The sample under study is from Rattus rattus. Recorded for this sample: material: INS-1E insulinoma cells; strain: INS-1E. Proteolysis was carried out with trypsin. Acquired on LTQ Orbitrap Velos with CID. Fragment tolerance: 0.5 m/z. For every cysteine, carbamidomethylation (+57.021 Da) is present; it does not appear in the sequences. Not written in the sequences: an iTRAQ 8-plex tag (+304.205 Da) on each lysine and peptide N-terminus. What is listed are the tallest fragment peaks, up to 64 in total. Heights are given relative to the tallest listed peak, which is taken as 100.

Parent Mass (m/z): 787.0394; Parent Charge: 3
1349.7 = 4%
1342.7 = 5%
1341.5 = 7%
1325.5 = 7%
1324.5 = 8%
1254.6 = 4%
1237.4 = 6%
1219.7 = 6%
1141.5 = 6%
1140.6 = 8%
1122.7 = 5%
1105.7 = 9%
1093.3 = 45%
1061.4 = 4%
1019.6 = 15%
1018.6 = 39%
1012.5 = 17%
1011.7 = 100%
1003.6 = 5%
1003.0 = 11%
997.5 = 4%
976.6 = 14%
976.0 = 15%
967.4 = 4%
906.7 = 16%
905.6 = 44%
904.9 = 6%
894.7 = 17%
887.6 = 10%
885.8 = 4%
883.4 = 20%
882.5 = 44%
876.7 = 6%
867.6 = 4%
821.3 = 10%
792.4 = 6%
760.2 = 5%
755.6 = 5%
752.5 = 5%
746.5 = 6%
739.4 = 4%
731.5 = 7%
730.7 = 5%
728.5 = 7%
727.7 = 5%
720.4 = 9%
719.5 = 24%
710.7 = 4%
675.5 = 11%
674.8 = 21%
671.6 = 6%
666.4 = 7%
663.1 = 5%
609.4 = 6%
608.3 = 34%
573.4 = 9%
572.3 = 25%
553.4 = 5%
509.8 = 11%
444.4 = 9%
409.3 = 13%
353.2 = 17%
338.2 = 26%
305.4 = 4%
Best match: SSEPSILSNEEYM(+15.99)YAYR
Match probability: 0.99
Next best: none found
Mods: oxidation on M13; Precursor mass error: -1.2 ppm; Bond coverage: 14 of 16; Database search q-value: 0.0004; From protein: Regulatory factor X5 (Rfx5, A0ABK0L0N8)
Peak assignments: 338.2 = y2, 353.2 = b4 2+, 409.3 = y3, 509.8 = b7 2+, 553.4 = b8 2+, 572.3 = y4, 573.4 = y4 isotope, 608.3 = b3, 609.4 = b3 isotope, 671.6 = y10 2+, 674.8 = b10 2+, 719.5 = y5, 720.4 = y5 isotope, 739.4 = b11 2+, 792.4 = b5, 821.3 = b12 2+, 867.6 = y14-H2O 2+, 876.7 = y14 2+, 882.5 = y6, 883.4 = y6 isotope, 894.7 = b13 2+, 905.6 = b6, 906.7 = b6 isotope, 1011.7 = b15 2+, 1018.6 = b7, 1019.6 = b7 isotope, 1093.3 = b16 2+, 1105.7 = b8, 1140.6 = y8, 1141.5 = y8 isotope, 1219.7 = b9, 1254.6 = y9, 1341.5 = y10, 1342.7 = y10 isotope